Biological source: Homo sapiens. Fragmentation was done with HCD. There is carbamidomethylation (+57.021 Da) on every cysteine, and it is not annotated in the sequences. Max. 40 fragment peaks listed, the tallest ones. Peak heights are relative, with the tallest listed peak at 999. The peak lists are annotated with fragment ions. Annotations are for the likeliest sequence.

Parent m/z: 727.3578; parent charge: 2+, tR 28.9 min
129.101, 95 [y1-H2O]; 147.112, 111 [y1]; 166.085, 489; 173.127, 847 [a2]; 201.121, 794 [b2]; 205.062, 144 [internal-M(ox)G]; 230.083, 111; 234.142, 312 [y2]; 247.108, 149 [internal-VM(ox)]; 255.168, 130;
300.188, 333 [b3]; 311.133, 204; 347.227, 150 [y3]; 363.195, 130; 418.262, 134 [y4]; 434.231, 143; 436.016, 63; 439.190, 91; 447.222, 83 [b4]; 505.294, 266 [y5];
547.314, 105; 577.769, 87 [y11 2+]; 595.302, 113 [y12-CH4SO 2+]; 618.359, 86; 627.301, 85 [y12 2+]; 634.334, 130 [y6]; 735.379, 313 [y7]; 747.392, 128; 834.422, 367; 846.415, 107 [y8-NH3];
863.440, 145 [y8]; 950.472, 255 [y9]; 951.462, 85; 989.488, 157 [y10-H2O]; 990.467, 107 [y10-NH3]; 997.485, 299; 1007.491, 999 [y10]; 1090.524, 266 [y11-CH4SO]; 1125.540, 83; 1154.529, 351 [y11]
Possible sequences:
* SLVM(ox)GSQTESALSK | confident
Monoisotopic mass: 1452.7130 Da
Error: -8.2 ppm
Share of listed intensity explained: 72%
Cleavages seen: 12 of 13
Protein: Ligand-dependent corepressor (LCOR, Q96JN0)
Species: Homo sapiens
Precursor neutral mass: 1452.701 Da